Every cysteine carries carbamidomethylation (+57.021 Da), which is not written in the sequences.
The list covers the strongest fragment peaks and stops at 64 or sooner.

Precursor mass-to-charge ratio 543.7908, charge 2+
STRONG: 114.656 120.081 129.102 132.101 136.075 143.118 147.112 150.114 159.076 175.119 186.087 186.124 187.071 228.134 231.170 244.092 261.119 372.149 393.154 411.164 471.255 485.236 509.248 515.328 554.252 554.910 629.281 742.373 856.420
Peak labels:
y(1) 132.10
y(2) 231.17
b(2) 187.07
b(3) 244.09
b(4) 372.15
b(5) 485.24
b(7) 629.28
b(8) 742.37
b(9) 856.42
b(6)-H2O 554.25
a(2) 159.08
int GQ 186.09
int LN 228.13
Ranked matches:
1. DAGQISGLNVL (99%)
Mods: none; Mass error: -4.3 ppm; Bonds covered: 8 of 10; Observed mass: 1085.567 Da; Cleavage: one end was not made by the enzyme; Stretches of unproven order: D1-A2, S6-G7

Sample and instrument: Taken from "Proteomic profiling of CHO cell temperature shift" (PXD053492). Taxonomy: Cricetulus griseus. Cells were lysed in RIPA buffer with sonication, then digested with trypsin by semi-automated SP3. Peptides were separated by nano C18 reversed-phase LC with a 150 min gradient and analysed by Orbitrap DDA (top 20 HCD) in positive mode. Conditions of this sample: strain: CHO-K1 (monoclonal antibody producing); material: cells; medium: SFM-II; treatment: 37 °C (no shift). Peptides were produced with trypsin as the protease. The peptide ions were fragmented by HCD; the mass spectrometer was Orbitrap Eclipse.